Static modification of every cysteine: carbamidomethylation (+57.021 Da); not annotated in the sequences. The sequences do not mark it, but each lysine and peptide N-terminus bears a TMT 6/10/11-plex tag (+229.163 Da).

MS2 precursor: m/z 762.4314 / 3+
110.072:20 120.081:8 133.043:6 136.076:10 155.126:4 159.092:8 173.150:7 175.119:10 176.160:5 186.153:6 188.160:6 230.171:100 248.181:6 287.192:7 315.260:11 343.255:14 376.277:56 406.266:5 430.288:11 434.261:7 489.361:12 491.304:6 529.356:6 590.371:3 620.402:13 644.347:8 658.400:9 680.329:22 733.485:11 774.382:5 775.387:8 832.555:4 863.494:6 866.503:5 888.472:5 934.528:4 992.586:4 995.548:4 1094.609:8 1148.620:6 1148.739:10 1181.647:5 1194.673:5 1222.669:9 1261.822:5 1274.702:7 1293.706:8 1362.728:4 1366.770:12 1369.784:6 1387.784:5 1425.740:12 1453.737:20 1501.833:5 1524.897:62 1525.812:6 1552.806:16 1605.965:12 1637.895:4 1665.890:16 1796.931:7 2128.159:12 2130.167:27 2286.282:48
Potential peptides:
#1 GFMDGKQACVLMIK (secure)
Mods: only the fixed ones
Molecular formula: C93[13C]12H176N21[15N]3O25S3
Theoretical neutral mass: 2284.2714 Da
Precursor error: +0.4 ppm
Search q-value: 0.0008
Source protein: Myosin-9 (MYH9, P35579)
Location: 732-745
Organism: Homo sapiens
Observed mass: 2284.272 Da
Order not fixed by the main ion series: M3-D4, G5-K6
Fragment assignments:
  120.081 immonium F
  133.043 immonium C(cam)
  230.171 tag ion
  287.192 b(1)
  376.277 y(1)
  406.266 a(2)
  434.261 b(2)
  489.361 y(2)
  620.402 y(3)
  680.329 b(4)
  733.485 y(4)
  832.555 y(5)
  992.586 y(6)
  1094.609 b(6)
  1194.673 a(7)
  1222.669 b(7)
  1293.706 b(8)
  1425.740 a(9)
  1453.737 b(9)
  1552.806 b(10)
  1605.965 y(10)
  1637.895 a(11)
  1665.890 b(11)
  1796.931 b(12)

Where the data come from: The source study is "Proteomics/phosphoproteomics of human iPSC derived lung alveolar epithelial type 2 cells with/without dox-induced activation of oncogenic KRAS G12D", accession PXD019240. The biological source of the sample is Homo sapiens. Conditions of this sample: strain: iPSC line with NKX2-1 GFP and SFTPC tdTomato reporters; material: iPSC-derived alveolar epithelial type 2 cells; genotype: doxycycline-inducible KRAS G12D in AAVS1; extract: whole proteome; tmt mix: doxycycline vs vehicle. Proteins were subjected to digestion with trypsin. Instrument = Q Exactive HF-X. Note that fragments of known charge are reported as if singly charged.